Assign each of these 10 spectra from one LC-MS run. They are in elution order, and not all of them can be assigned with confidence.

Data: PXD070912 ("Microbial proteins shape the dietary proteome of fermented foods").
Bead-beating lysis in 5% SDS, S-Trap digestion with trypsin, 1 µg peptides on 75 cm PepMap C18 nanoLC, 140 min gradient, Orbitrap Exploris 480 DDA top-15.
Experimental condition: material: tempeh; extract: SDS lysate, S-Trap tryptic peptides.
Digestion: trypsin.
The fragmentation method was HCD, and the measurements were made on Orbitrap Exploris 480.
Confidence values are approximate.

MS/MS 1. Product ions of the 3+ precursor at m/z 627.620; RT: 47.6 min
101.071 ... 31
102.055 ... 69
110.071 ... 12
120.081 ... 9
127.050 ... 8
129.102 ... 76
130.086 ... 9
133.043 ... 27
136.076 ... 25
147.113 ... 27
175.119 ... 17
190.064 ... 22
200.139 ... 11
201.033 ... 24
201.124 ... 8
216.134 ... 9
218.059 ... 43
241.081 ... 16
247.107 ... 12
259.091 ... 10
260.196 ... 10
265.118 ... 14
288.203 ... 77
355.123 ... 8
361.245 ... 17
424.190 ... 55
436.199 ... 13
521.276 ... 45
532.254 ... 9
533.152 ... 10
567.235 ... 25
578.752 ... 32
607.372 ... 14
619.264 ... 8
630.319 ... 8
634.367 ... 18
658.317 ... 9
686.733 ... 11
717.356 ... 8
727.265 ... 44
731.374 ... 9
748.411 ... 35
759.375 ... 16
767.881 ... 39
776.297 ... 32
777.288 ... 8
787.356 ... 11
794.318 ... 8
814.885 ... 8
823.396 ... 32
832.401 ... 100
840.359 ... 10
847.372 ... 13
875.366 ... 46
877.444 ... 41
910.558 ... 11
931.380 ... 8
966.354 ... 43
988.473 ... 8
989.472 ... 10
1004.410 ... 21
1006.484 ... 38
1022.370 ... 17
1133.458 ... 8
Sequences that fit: no reliable match

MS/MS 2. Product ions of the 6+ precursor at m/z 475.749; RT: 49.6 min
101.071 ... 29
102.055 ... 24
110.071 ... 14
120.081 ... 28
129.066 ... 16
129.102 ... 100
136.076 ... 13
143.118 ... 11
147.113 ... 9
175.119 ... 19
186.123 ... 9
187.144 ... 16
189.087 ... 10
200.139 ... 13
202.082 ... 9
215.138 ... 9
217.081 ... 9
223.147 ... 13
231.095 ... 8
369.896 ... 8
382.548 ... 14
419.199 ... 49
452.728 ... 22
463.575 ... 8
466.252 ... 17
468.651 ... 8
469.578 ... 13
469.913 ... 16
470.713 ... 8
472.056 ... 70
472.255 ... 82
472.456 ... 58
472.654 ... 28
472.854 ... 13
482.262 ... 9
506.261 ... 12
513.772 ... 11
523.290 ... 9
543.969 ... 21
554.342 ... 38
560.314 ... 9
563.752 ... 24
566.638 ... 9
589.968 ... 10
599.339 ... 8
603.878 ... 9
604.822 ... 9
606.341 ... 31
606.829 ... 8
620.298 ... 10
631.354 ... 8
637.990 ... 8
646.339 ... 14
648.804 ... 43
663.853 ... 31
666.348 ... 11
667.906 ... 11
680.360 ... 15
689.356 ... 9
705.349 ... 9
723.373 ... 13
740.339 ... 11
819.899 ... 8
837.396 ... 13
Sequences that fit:
#1 VKGAAQGATEAVKQTLGLGEHDQDNRR 0.90
Elemental formula: C117H197N41O42
Bonds covered: 9 of 26
Annotation:
  175.12 y1 +R
  470.71 y7 2+
  563.75 y9 2+ +GE
  620.30 y10 2+ +L
  648.80 y11 2+ +G
  705.35 y12 2+ +L
  819.90 y14 2+ +QT
  646.34 y17 3+ +AVK
  689.36 y18 3+ +E
  606.34 b13 2+
  666.35 b8-NH3
  101.07 Imm-Q
  102.06 Imm-E
  110.07 Imm-H

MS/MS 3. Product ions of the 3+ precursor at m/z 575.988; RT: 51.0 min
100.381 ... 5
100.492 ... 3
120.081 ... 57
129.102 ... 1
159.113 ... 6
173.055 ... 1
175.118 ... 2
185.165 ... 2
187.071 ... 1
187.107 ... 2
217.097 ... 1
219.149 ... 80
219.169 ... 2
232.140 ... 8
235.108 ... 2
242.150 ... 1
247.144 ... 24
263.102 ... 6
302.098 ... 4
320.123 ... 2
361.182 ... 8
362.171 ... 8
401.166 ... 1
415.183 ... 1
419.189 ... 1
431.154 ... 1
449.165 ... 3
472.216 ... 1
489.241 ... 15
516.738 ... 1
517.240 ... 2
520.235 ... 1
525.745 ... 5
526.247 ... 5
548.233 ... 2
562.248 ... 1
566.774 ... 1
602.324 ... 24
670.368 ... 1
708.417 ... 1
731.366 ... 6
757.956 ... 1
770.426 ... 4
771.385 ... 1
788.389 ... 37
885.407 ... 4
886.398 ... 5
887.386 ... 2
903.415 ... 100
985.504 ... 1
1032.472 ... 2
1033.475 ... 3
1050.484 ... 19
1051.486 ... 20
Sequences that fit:
#1 SVSLQLISATKADAHGK 0.60
Annotation:
  985.50 y10
  670.37 y13 2+ +QLI
  770.43 y15 2+ +SL
  187.11 b2 +SV
  129.10 y1-H2O
  159.11 a2
Probably co-isolated: VFDGELQEGR (2+), giving y1 175.12, y2 232.14, b2 247.14, y3 361.18, b3 362.17, y4 489.24, b5 548.23, y5 602.32, y6 731.37, y7 788.39, y8 903.42, y9 1050.48

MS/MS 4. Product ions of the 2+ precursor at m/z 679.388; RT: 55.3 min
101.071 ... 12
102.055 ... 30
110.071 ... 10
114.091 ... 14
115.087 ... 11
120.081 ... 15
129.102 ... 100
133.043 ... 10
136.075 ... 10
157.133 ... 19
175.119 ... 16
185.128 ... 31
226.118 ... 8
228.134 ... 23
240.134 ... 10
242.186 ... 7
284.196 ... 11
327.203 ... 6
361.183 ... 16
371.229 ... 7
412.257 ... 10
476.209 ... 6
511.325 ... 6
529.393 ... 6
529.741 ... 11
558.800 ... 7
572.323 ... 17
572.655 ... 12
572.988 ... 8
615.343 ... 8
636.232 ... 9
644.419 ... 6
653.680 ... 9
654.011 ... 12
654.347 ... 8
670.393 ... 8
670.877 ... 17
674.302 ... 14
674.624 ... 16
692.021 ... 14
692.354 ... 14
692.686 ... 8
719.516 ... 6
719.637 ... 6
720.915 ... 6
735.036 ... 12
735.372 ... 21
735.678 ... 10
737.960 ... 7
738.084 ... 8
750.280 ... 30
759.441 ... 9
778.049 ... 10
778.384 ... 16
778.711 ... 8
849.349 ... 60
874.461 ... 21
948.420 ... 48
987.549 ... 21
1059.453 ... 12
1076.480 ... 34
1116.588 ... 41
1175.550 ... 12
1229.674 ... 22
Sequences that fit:
#1 KLEIDDDLKLR 0.99
Elemental formula: C59H104N16O20
Bonds covered: 6 of 10
Annotation:
  175.12 y1 +R
  759.44 y6
  874.46 y7 +D
  987.55 y8 +I
  1116.59 y9 +E
  558.80 y9 2+
  1229.67 y10 +L
  615.34 y10 2+
  242.19 b2 +KL
  371.23 b3 +E
  670.88 precursor-NH3 2+
  102.06 Imm-E

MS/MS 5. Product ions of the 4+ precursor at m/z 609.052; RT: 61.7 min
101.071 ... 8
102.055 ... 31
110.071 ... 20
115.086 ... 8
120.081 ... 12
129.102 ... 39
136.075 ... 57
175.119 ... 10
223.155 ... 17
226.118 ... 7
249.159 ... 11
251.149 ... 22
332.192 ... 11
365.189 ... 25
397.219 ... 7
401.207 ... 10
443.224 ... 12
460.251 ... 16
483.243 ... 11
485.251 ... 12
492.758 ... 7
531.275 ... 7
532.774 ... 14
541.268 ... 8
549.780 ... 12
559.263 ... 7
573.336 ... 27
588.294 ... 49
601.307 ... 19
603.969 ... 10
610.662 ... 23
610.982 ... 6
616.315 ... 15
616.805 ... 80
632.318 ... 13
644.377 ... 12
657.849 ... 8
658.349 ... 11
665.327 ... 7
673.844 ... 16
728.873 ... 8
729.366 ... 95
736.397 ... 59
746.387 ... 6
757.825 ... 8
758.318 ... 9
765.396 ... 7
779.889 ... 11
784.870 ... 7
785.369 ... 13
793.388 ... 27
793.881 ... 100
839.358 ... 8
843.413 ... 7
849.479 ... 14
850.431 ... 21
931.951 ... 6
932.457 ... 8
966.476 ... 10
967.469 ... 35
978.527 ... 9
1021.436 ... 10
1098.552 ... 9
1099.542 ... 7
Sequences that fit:
#1 RIEC[Carbamidomethyl]PSYDVIHVGNGYEIRR 0.55
Annotation:
  175.12 y1 +R
  573.34 y4 +EIR
  736.40 y5 +Y
  397.22 y6 2+ +G
  559.26 b4
  1021.44 b8
  102.06 Imm-E
  110.07 Imm-H
  136.08 Imm-Y
Probably co-isolated: LKVREDENNPFYFR (3+), giving y3 485.25, y4 632.32, y5 729.37, y6 843.41, b9 1098.55

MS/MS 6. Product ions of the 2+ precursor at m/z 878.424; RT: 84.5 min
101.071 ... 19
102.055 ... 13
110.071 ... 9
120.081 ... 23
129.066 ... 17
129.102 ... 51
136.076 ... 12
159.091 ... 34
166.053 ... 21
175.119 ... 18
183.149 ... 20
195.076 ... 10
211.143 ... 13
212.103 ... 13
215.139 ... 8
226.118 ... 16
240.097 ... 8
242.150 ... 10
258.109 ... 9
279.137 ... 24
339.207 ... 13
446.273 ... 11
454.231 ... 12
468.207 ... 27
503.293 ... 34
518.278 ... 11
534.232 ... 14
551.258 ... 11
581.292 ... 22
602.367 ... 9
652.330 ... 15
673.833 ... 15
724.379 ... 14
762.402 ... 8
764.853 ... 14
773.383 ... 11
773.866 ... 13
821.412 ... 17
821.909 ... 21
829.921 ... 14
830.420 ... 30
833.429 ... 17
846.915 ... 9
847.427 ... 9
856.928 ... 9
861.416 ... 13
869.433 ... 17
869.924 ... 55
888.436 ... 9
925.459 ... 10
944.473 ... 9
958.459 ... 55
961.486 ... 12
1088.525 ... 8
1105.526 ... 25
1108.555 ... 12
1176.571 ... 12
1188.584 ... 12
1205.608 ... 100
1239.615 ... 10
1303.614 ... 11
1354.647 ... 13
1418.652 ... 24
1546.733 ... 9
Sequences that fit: not identified

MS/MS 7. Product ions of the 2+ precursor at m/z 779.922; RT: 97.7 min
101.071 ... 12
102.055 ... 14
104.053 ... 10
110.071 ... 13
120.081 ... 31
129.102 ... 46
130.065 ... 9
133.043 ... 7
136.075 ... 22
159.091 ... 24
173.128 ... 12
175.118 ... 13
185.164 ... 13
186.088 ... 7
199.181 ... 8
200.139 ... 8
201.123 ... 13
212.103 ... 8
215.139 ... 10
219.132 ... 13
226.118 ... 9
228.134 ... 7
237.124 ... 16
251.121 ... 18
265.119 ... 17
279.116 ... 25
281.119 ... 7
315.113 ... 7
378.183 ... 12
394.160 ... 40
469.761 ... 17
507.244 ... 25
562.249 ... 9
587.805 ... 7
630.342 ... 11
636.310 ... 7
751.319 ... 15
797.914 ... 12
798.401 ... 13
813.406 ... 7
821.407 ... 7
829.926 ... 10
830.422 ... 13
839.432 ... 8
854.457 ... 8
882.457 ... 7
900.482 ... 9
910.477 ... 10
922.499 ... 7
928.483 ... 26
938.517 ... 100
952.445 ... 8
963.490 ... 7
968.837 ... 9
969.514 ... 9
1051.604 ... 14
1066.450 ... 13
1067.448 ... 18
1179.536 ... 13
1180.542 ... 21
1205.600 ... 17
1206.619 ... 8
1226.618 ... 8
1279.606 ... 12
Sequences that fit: none found

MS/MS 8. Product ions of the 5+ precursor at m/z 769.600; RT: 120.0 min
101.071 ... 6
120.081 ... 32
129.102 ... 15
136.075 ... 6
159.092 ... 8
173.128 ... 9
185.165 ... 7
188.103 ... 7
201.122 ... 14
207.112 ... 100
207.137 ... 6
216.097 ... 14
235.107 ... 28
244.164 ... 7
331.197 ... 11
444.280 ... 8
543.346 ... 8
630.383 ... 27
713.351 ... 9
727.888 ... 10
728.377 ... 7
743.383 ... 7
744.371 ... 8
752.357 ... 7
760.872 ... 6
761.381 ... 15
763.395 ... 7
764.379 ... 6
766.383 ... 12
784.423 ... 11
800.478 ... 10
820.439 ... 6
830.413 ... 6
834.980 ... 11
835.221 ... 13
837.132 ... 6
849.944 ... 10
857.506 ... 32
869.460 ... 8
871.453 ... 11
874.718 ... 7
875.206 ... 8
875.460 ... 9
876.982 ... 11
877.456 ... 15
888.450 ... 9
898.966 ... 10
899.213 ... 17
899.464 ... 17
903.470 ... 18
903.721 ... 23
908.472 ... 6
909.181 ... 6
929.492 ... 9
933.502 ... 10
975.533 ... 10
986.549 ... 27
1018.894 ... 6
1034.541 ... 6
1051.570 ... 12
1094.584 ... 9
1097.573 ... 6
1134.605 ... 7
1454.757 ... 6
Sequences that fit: unassigned

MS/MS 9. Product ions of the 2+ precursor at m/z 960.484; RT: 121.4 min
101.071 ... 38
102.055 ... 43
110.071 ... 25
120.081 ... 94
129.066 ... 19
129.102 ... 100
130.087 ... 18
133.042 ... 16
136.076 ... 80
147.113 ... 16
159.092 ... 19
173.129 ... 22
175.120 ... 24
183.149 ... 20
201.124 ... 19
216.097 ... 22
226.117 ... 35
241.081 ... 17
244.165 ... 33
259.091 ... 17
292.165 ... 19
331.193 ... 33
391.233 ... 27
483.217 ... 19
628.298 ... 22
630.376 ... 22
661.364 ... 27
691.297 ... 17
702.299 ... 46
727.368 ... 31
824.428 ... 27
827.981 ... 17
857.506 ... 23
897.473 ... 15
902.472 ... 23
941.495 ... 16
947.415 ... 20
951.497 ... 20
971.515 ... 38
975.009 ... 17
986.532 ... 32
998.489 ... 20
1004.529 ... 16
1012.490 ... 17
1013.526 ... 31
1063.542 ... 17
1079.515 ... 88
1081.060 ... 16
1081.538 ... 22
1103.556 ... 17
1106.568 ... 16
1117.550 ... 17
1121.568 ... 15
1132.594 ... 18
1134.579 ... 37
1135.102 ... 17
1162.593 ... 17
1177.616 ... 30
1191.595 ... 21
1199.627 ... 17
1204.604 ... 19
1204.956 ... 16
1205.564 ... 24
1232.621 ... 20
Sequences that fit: not identified

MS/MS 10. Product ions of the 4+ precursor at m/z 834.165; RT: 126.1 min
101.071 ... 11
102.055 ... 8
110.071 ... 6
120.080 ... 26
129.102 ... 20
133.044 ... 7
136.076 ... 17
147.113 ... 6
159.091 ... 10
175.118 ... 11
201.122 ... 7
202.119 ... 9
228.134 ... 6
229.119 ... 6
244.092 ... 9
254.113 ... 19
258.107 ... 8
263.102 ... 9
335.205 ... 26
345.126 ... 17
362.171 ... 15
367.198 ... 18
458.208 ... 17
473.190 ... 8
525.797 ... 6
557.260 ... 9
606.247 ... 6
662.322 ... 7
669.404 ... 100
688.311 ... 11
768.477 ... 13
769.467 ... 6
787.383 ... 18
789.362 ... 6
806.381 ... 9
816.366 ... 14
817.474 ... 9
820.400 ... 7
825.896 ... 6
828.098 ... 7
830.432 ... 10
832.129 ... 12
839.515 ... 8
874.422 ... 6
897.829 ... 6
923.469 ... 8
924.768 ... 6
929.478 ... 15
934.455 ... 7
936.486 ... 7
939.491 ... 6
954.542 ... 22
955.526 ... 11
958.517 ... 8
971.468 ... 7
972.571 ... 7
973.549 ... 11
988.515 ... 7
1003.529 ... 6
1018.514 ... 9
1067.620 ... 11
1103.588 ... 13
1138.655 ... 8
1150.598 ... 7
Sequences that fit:
#1 [Acetyl]-AAC[Carbamidomethyl]IFTVAQDGTADFQTVQEAIDAVPLGNIR 0.90
Elemental formula: C145H229N39O49S
Bonds covered: 9 of 30
Annotation:
  175.12 y1 +R
  669.40 y6
  335.21 y6 2+
  768.48 y7 +V
  839.52 y8 +A
  954.54 y9 +D
  1067.62 y10 +I
  1138.66 y11 +A
  345.13 b3 +[Acetyl]-AAC[Carbamidomethyl]
  458.21 b4 +I
  525.80 y10-NH3 2+
  688.31 b6-H2O
  787.38 b7-H2O
  101.07 Imm-Q
  102.06 Imm-E
  120.08 Imm-F
  133.04 Imm-C(cam)